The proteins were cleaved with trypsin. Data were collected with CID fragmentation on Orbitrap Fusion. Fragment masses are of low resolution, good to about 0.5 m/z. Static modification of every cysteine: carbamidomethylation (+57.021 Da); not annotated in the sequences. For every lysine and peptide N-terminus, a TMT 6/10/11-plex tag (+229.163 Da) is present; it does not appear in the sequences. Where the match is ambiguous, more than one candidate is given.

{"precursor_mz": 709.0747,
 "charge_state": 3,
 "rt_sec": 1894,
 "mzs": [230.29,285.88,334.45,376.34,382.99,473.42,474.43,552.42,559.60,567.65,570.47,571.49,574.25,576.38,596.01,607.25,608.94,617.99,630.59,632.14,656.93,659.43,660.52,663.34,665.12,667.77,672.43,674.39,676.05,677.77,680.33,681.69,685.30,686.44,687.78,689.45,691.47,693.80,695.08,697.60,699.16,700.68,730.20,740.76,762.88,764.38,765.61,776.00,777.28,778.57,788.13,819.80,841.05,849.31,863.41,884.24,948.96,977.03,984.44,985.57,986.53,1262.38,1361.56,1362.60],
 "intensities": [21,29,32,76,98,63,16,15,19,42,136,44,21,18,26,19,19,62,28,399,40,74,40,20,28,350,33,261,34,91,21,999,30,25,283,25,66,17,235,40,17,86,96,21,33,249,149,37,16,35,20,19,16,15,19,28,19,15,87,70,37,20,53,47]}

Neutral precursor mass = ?
With 1.00728 as the proton mass, (m/z − 1.00728) × 3 = 2124.202 Da.

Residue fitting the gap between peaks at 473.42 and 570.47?
A gap of 97.05 fits proline (P), residue mass 97.05.

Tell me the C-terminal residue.
Lysine, symbol K.

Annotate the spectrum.
285.88 y3++, 334.45 y4++, 376.34 y1, 382.99 y5++, 473.42 y2, 474.43 y2 isotope, 567.65 b7++, 570.47 y3, 571.49 y3 isotope, 632.14 b8++, 667.77 y4, 672.43 b9-H2O++, 681.69 b9++, 730.20 b10++, 764.38 y5, 778.57 b11++, 884.24 y13++

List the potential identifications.
ESSGGEKEVPPPPK
Estimated probability: 0.99

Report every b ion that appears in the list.
b7, b8, b9, b10 and b11.

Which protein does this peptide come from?
Protein SON (SON, P18583), residues 1700 to 1713.

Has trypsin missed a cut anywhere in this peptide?
1, after K7.